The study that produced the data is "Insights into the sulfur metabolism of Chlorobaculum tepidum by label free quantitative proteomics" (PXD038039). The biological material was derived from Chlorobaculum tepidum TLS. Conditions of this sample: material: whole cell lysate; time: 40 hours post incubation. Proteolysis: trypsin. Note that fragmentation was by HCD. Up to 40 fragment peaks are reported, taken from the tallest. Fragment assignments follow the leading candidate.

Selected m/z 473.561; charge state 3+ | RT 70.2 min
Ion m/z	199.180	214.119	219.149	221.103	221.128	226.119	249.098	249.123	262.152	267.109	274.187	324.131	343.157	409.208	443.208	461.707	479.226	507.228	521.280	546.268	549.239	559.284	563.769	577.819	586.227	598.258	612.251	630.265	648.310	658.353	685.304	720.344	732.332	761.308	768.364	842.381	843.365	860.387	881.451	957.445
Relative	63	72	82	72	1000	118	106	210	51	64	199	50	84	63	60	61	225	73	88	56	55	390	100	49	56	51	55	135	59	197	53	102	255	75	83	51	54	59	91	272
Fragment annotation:
mz,ion
409.208,y3
546.268,y4
732.332,y6
860.387,y7
957.445,y8
479.226,y8(2+)
249.123,b2
559.284,b5
842.381,y7-H2O
843.365,y7-NH3
221.128,a2
214.119,VN internal
226.119,PQ internal
249.098,EH-H2O internal
267.109,EH internal
324.131,GEH internal
549.239,PQGEH internal
Likeliest peptide: TFVNPQGEHFDK (prob. 99%)
Formula: C64H91N17O20 | Calculated monoisotopic mass: 1417.6626 Da | Cleavages seen: 6 of 11 | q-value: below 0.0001